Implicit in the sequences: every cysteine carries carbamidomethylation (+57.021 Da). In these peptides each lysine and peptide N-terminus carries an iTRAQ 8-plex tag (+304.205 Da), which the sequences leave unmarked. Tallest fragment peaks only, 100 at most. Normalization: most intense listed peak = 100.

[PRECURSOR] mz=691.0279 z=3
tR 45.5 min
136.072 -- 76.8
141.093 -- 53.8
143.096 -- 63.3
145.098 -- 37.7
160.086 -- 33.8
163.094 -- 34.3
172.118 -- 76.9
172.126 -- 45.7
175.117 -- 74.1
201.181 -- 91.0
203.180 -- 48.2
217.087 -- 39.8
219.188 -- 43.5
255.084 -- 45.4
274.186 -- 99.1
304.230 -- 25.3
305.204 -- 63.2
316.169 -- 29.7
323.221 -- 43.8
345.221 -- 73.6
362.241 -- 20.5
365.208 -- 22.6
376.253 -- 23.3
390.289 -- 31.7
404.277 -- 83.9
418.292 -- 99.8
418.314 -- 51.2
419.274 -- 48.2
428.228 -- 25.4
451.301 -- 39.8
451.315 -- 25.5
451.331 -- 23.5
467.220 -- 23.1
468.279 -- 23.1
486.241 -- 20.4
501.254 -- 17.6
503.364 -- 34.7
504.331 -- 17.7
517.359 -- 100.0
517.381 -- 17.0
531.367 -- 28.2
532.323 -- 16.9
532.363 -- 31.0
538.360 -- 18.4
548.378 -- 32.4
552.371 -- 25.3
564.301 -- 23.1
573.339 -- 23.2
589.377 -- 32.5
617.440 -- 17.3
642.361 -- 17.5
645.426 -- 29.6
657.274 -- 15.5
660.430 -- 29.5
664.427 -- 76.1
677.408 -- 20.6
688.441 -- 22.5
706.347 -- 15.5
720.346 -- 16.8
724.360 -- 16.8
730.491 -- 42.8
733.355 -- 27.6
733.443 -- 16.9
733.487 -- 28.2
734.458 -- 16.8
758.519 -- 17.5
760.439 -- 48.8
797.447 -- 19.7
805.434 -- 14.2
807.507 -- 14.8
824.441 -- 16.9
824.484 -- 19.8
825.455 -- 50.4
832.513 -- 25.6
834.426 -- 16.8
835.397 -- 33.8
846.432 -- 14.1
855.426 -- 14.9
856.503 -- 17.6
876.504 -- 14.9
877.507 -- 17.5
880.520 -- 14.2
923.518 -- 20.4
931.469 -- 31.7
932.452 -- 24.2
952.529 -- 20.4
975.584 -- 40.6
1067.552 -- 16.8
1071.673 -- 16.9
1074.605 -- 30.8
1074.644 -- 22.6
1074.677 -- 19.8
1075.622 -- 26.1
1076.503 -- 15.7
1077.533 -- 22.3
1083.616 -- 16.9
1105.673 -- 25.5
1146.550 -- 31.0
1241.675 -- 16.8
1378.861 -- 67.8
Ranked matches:
#1 LLESQEDFSELSTLR (0.65)
Observed mass: 2070.062 Da
Interpreted peaks: 418.29 (b(1)+), 175.12 (y(1)+), 589.38 (y(5)+), 660.43 (b(3)+), 952.53 (y(8)+), 1067.55 (y(9)+), 706.35 (y(12)++), 805.43 (y(7)+)

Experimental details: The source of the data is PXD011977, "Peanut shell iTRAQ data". Source organism: Arachis hypogaea. Sample details: run type: fraction series; material: shell; extract: high-pH reversed-phase peptide fraction; itraq channels: mixed treatment conditions. The peptides result from digestion with trypsin. Recorded on TripleTOF 5600.